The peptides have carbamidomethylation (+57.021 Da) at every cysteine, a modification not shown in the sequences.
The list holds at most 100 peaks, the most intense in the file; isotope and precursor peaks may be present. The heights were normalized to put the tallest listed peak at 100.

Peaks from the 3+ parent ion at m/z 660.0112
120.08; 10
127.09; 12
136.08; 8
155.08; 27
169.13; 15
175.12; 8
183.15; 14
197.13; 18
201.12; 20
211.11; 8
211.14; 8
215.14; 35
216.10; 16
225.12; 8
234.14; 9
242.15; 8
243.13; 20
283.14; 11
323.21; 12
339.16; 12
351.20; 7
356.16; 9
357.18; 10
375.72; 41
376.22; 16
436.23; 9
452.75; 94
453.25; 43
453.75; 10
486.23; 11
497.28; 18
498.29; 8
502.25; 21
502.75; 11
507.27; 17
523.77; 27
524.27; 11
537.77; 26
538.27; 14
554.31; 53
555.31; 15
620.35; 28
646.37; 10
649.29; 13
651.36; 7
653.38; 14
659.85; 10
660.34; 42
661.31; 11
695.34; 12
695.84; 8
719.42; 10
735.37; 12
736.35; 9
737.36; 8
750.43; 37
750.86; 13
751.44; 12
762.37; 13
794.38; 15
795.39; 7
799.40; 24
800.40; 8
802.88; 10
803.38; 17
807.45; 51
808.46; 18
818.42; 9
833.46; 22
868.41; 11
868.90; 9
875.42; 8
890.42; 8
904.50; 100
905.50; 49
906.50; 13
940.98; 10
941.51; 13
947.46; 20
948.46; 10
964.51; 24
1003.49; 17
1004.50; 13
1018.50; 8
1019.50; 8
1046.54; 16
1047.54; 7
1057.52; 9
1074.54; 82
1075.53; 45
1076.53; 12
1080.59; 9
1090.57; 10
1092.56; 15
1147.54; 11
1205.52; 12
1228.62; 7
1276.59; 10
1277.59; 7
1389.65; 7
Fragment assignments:
  127.09 a2
  155.08 b2
  169.13 internal-PV-CO
  175.12 y1
  197.13 internal-PV
  242.15 internal-GLA
  351.20 internal-PGPV
  375.72 y8++
  376.22 y8++ isotope
  452.75 y10++
  453.25 y10++ isotope
  453.75 y10++ 2nd isotope
  497.28 y5
  498.29 y5 isotope
  502.25 b11++
  502.75 b11++ isotope
  537.77 b12++
  538.27 b12++ isotope
  554.31 y6
  555.31 y6 isotope
  646.37 b7
  653.38 y7
  735.37 y16++
  750.43 y8
  807.45 y9
  808.46 y9 isotope
  818.42 b9
  904.50 y10
  905.50 y10 isotope
  906.50 y10 2nd isotope
  940.98 y21++
  1003.49 b11
  1046.54 a12
  1047.54 a12 isotope
  1057.52 b12-NH3
  1074.54 b12
  1075.53 b12 isotope
  1076.53 b12 2nd isotope
  1228.62 b14
Interpretation: PGLAGLHGDQGAPGPVGPAGPR (near certain)
Mods: none; Formula: C86H136N28O26; Precursor mass error: -3.2 ppm; Share of listed intensity explained: 55%; Cleavages seen: 13 of 21; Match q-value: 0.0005; Source protein: Collagen alpha-2(I) chain (Col1a2, P02466); Residues: 1038-1059; Taxon: Rattus norvegicus; Observed mass: 1977.012 Da; Specificity: one end was not made by the enzyme; Order not shown by the fragments: L3-L6, G8-D9, Q10-G11, P18-P21

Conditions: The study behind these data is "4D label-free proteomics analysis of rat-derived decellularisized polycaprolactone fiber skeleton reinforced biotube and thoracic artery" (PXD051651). Organism(s): Rattus norvegicus. Sample details: material: decellularized polycaprolactone fiber reinforced biotube. The digesting enzyme was trypsin. Spectra were acquired by HCD fragmentation; the instrument was Orbitrap Fusion.